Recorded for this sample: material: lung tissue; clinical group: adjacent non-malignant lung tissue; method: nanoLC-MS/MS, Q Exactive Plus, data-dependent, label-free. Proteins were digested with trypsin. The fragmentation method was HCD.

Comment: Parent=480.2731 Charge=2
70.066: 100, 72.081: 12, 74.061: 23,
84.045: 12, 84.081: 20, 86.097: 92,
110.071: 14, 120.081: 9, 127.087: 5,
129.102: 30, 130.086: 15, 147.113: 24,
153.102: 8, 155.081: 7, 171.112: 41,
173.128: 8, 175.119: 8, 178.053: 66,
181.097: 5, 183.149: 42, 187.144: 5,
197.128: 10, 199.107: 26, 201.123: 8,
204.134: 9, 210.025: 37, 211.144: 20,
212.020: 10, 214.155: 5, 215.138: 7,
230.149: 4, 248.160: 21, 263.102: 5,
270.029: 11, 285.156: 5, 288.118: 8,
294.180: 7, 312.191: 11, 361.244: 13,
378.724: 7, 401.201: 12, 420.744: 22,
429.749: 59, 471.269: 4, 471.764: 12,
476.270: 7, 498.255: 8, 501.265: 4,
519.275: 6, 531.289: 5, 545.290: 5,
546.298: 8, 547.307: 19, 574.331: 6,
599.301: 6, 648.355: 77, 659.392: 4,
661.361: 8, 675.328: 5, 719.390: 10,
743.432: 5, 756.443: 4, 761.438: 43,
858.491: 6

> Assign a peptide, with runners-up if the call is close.
TPLTAN[+0.9840]ITK (prob. 99%)

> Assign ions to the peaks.
  70.066 imm P
  74.061 a_1
  84.081 imm K-NH3
  86.097 imm L/I
  129.102 y_1-H2O
  130.086 y_1-NH3
  147.113 y_1
  171.112 a_2
  181.097 b_2-H2O
  183.149 internal-PL-CO
  187.144 internal-LT-CO
  197.128 internal-LT-H2O
  199.107 b_2
  211.144 internal-PL
  215.138 internal-LT
  230.149 y_2-H2O
  248.160 y_2
  288.118 internal-TAN[+0.9840]
  294.180 b_3-H2O
  312.191 b_3
  361.244 y_3
  401.201 internal-LTAN[+0.9840]
  420.744 y_8-H2O^2
  429.749 y_8^2
  471.269 prec-H2O^2
  471.764 prec-NH3^2
  476.270 y_4
  498.255 internal-PLTAN[+0.9840]
  547.307 y_5
  599.301 b_6
  648.355 y_6
  743.432 y_7-H2O
  761.438 y_7
  858.491 y_8

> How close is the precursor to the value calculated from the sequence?
Theoretical m/z 480.2740; mass error -1.9 ppm.